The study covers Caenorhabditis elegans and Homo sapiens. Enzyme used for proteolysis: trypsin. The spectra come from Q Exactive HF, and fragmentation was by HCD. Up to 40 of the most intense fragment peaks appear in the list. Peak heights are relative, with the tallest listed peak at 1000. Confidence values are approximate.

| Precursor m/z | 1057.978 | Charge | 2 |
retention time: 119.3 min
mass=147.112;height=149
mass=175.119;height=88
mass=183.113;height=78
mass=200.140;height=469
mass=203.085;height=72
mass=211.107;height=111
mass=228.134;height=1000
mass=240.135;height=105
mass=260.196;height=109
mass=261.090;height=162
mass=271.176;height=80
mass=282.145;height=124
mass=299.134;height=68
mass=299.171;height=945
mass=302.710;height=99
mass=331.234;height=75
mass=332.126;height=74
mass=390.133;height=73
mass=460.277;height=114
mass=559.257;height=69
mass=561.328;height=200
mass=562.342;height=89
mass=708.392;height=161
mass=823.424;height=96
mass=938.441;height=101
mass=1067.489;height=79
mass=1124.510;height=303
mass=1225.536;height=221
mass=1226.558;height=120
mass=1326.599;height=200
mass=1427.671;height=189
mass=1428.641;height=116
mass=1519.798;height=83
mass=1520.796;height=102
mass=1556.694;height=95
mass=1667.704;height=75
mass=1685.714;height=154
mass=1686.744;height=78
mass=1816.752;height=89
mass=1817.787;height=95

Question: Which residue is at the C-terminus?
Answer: Lysine, written K.

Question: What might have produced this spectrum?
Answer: NLAMEETTTGEDDFTEAIK
Confidence: 99%
Also possible: none close

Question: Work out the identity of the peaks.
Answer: 147.112 y1 | 260.196 y2 | 331.234 y3 | 460.277 y4 | 561.328 y5 | 708.392 y6 | 823.424 y7 | 938.441 y8 | 1067.489 y9 | 1124.510 y10 | 1326.599 y12 | 1427.671 y13 | 1556.694 y14 | 1685.714 y15 | 1816.752 y16 | 228.134 b2 | 299.171 b3 | 559.257 b5 | 1667.704 y15-H2O | 211.107 b2-NH3 | 282.145 b3-NH3 | 200.140 a2 | 271.176 a3 | 203.085 AM internal | 261.090 ME internal | 332.126 AME internal | 390.133 MEE internal

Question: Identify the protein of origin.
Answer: BSD domain-containing protein (CELE_Y97E10AR.6, Q965R9, Caenorhabditis elegans), residues 161 to 179.

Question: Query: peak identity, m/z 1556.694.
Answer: The ion y14 accounts for m/z 1556.694: the last 14 residues (ETTTGEDDFTEAIK), charge 1+.